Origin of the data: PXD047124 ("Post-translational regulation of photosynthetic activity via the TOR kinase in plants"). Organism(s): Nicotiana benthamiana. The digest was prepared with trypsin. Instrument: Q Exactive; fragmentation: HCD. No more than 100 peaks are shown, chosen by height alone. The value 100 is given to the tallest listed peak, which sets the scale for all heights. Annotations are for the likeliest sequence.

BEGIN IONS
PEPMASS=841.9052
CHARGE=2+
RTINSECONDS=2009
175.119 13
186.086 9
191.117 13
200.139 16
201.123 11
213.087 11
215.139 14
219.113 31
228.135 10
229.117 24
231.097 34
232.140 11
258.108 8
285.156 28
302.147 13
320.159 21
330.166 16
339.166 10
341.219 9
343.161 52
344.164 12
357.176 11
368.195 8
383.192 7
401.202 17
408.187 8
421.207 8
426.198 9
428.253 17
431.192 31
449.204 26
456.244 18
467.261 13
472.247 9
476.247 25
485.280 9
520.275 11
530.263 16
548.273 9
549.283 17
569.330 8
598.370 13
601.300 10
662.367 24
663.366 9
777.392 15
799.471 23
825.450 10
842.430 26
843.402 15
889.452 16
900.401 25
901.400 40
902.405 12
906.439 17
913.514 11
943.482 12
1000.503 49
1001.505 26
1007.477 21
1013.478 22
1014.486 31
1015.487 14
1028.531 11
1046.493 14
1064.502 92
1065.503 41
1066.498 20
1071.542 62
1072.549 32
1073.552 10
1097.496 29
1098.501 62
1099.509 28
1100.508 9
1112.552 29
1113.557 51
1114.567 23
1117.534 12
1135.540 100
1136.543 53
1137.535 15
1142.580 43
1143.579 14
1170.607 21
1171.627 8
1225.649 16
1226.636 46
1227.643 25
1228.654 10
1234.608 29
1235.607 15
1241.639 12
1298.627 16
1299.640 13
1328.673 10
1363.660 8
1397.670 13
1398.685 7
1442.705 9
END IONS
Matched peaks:
- 175.119: y1
- 191.117: a2
- 219.113: b2
- 228.135: int(VAG)
- 232.140: y2
- 302.147: b3-H2O
- 320.159: b3
- 330.166: int(TEV)
- 357.176: int(EVAG)
- 401.202: int(ATEV)
- 421.207: a4
- 431.192: b4-H2O
- 449.204: b4
- 485.280: y5-CH4SO
- 520.275: a5
- 530.263: b5-H2O
- 548.273: b5
- 549.283: y5
- 598.370: y6-CH4SO
- 601.300: b6-H2O
- 662.367: y6
- 663.366: y6 iso1
- 842.430: y8-CH4SO
- 906.439: y8
- 943.482: y9-CH4SO
- 1000.503: y10-CH4SO
- 1001.505: y10-CH4SO iso1
- 1007.477: y9
- 1046.493: y10-H2O
- 1064.502: y10
- 1065.503: y10 iso1
- 1066.498: y10 iso2
- 1071.542: y11-CH4SO
- 1072.549: y11-CH4SO iso1
- 1073.552: y11-CH4SO iso2
- 1117.534: y11-H2O
- 1135.540: y11
- 1136.543: y11 iso1
- 1170.607: y12-CH4SO
- 1234.608: y12
- 1235.607: y12 iso1
- 1363.660: y13
ID: FATEVAGTEDLGM[+15.9949]LGR - 0.99
Matched intensity: 48% | Cleavages seen: 11 of 15 | Precursor neutral mass: 1681.796 Da